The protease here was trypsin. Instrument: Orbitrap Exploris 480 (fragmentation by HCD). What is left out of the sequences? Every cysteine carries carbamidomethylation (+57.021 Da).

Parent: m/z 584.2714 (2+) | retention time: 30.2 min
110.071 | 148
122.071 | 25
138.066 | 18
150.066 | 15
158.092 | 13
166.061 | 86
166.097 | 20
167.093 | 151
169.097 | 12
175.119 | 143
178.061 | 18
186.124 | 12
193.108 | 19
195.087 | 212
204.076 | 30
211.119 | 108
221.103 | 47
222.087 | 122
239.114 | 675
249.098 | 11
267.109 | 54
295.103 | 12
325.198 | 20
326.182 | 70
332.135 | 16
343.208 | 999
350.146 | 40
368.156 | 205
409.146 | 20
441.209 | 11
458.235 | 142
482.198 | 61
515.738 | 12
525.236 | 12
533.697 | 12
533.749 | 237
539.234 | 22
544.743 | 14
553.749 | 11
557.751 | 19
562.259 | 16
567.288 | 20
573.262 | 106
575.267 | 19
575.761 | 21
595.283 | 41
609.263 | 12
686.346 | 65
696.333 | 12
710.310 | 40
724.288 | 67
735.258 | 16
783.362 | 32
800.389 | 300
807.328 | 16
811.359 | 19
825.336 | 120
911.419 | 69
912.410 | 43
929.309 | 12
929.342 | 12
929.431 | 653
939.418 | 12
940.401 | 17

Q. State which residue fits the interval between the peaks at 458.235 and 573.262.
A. The spacing of 115.027 matches aspartate (D), whose residue mass is 115.027.

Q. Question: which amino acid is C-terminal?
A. The residue is arginine (R).

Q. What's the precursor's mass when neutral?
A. 1166.528 Da, from (m/z − 1.00728) × 2.

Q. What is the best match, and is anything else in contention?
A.
  THENIDDPAR | 99%

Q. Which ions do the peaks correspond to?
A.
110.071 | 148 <imm. H>
122.071 | 25 <?>
138.066 | 18 <?>
150.066 | 15 <?>
158.092 | 13 <y1-NH3>
166.061 | 86 <?>
166.097 | 20 <?>
167.093 | 151 <?>
169.097 | 12 <int PA>
175.119 | 143 <y1>
178.061 | 18 <?>
186.124 | 12 <?>
193.108 | 19 <?>
195.087 | 212 <?>
204.076 | 30 <?>
211.119 | 108 <a2>
221.103 | 47 <b2-H2O>
222.087 | 122 <?>
239.114 | 675 <b2>
249.098 | 11 <int HE-H2O>
267.109 | 54 <int HE>
295.103 | 12 <?>
325.198 | 20 <y3-H2O>
326.182 | 70 <y3-NH3>
332.135 | 16 <?>
343.208 | 999 <y3>
350.146 | 40 <b3-H2O>
368.156 | 205 <b3>
409.146 | 20 <?>
441.209 | 11 <y4-NH3>
458.235 | 142 <y4>
482.198 | 61 <b4>
515.738 | 12 <?>
525.236 | 12 <y9-NH3++>
533.697 | 12 <?>
533.749 | 237 <y9++>
539.234 | 22 <?>
544.743 | 14 <?>
553.749 | 11 <?>
557.751 | 19 <?>
562.259 | 16 <?>
567.288 | 20 <a5>
573.262 | 106 <y5>
575.267 | 19 <precursor-H2O++>
575.761 | 21 <precursor-NH3++>
595.283 | 41 <b5>
609.263 | 12 <?>
686.346 | 65 <y6>
696.333 | 12 <?>
710.310 | 40 <b6>
724.288 | 67 <?>
735.258 | 16 <?>
783.362 | 32 <y7-NH3>
800.389 | 300 <y7>
807.328 | 16 <b7-H2O>
811.359 | 19 <?>
825.336 | 120 <b7>
911.419 | 69 <y8-H2O>
912.410 | 43 <y8-NH3>
929.309 | 12 <?>
929.342 | 12 <?>
929.431 | 653 <y8>
939.418 | 12 <?>
940.401 | 17 <?>